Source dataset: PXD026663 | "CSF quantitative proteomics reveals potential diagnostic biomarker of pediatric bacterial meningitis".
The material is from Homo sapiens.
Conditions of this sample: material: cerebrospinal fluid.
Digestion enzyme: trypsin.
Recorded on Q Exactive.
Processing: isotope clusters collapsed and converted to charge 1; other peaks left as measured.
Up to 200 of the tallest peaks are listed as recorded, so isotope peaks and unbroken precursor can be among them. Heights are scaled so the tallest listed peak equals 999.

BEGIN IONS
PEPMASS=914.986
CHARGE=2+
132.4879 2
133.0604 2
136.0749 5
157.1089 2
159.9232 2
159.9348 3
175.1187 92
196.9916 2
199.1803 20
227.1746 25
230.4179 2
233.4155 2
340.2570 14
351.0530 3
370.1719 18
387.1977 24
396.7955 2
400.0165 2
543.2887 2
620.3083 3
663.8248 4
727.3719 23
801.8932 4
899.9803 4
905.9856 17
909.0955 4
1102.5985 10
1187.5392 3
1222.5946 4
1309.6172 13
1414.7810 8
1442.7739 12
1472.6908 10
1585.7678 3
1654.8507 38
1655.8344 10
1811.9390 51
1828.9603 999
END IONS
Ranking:
- LLIYSNNQRPSGVPDR (prob. 0.90)
PTMs: none
Elemental formula: C79H129N25O25
Theoretical neutral mass: 1827.9591 Da
Share of listed intensity explained: 93%
Cleavages seen: 8 of 15
Residues the ladder does not order: N6-R9, P10-S11, G12-V13, P14-D15
Fragment ions:
- prec, 1828.9603
- y1, 175.1187
- b15, 1654.8507
- b2, 227.1746
- y3, 387.1977
- y7, 727.3719
- a2, 199.1803
- y3-NH3, 370.1719
- prec-H2O 2+, 905.9856
- b3, 340.2570
- y12-NH3, 1309.6172
- b13, 1442.7739
- b9, 1102.5985
- y13-NH3, 1472.6908
- a13, 1414.7810
- immonium Y, 136.0749
- y14 2+, 801.8932
- y12 2+, 663.8248
- y11-NH3, 1222.5946
- y14-NH3, 1585.7678
- y11 2+, 620.3083
- y5, 543.2887
- y1-H2O, 157.1089